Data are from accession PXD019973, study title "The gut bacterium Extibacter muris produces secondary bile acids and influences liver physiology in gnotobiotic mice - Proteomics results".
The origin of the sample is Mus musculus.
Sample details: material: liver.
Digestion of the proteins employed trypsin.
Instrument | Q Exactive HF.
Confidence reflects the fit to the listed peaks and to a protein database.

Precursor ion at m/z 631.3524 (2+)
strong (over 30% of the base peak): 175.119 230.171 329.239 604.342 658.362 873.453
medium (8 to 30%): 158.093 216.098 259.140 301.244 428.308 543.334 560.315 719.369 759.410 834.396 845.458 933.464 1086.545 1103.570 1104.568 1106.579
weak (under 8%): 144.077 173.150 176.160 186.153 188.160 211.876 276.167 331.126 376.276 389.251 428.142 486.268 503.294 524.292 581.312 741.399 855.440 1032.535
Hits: {"(tmt)-VVDDTNITR": "99%"}
Modifications: a TMT 6/10/11-plex tag on the N-terminus; Chemical formula: C50[13C]4H93N14[15N]O19; Monoisotopic mass: 1260.6877 Da; Source protein: Keratin, type I cytoskeletal 18 (Krt18, P05784); Location: 181-189; Taxon: Mus musculus
Peak identities:
- intact tag, 230.171
- y5, 604.342
- y1, 175.119
- b4, 658.362
- b1, 329.239
- b6, 873.453
- y6, 719.369
- a1, 301.244
- b3, 543.334
- y2-NH3, 259.140
- b5, 759.410
- y8, 933.464
- y1-NH3, 158.093
- b2, 428.308
- int. TN, 216.098
- a6, 845.458
- y7, 834.396
- y2, 276.167
- b5-H2O, 741.399
- y4-NH3, 486.268
- int. DTN, 331.126
- y3, 389.251
- y4, 503.294
- b6-H2O, 855.440